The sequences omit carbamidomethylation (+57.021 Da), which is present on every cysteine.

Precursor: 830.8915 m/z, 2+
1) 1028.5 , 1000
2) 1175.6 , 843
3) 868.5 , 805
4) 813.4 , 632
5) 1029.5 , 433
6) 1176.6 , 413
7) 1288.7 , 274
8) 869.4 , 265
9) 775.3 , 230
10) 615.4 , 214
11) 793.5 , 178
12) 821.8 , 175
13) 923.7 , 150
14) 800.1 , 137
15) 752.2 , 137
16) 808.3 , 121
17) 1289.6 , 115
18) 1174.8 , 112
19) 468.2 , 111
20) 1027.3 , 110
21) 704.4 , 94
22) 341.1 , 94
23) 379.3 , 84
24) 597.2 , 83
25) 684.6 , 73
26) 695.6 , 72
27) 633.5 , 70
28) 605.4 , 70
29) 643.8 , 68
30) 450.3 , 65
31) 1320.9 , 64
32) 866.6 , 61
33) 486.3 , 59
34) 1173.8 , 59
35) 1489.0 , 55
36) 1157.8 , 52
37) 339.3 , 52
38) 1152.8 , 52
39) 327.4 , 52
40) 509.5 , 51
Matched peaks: 341.1 [y2], 468.2 [b5-H2O], 486.3 [b5], 605.4 [a6], 615.4 [b6-H2O], 633.5 [b6], 695.6 [y11++], 752.2 [y12++], 793.5 [b7], 821.8 [precursor-H2O++], 868.5 [y7], 869.4 [y7 M+1], 1028.5 [y8], 1029.5 [y8 M+1], 1175.6 [y9], 1176.6 [y9 M+1], 1288.7 [y10], 1289.6 [y10 M+1]
Candidate sequences:
* ASLTLFCPEEGDWK(+8.01) (99%)
Modified residues: a heavy SILAC label on K14
Formula: C68[13C]6H109N15[15N]2O24S
Calculated mass: 1659.7694 Da
Error: -0.6 ppm
Bonds covered: 7 of 13
Species: Homo sapiens
Residues the ladder does not order: A1-S2, P8-D12, W13-K14

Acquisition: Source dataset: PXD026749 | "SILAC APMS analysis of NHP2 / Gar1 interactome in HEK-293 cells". Origin (species): Homo sapiens. Affinity purification coupled to triple SILAC quantification was used to map the interactomes of the box H/ACA RNP core proteins NHP2 and GAR1 in human cells, to identify assembly intermediates and associated factors. GFP-tagged baits were induced for 3 h in stable cell lines, and GFP-Trap immunoprecipitates from differently labelled control and bait cells were pooled and analysed together. The sample: strain: HEK293 Flp-In T-REx; material: GFP-Trap immunoprecipitate from whole-cell extract; treatment: doxycycline induction of GFP-tagged bait; time: 3 h induction; extract: SDS-PAGE gel slices, in-gel trypsin digest; mixed silac conditions: parental control cells (light), GFP-NHP2 (medium), GFP-GAR1 (heavy). Digestion protease: trypsin. Analysis was carried out on LTQ Orbitrap Elite. The fragment scans are low resolution (about ±0.5 m/z).